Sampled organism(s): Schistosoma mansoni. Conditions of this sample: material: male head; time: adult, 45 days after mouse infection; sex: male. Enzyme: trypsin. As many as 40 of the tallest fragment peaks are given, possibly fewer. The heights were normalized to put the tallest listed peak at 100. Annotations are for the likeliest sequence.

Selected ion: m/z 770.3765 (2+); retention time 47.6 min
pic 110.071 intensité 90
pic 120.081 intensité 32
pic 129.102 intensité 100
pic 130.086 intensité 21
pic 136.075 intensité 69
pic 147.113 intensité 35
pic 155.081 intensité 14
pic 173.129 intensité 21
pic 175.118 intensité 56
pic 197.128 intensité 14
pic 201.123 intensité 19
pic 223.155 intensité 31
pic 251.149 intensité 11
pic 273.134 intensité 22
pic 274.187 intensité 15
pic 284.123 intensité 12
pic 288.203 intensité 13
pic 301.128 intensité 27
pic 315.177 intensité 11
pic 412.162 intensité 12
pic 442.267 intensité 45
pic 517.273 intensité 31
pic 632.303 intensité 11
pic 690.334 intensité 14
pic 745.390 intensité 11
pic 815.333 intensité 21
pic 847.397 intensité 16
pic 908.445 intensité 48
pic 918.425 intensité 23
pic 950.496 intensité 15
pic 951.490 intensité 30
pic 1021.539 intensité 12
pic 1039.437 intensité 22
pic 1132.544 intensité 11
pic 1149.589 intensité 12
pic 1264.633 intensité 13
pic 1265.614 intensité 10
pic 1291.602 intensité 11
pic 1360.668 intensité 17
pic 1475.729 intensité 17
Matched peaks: y1 +R 175.118, y2 +V 274.187, y4 +NE 517.273, y6 +ID 745.390, y8 +IY 1021.539, y9 +Q 1149.589, y10 +D 1264.633, b5 632.303, b7 +YI 908.445, y9-NH3 1132.544, imm(Y) 136.075
Rank 1: KM[Oxidation]DQIYIDNEVR
How sure: confident, 99%
Modified residues: oxidation on M2
Calculated monoisotopic mass: 1538.7399 Da
Precursor mass error: -0.9 ppm
Backbone bonds with an ion: 9 of 11
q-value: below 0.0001
Species: Schistosoma mansoni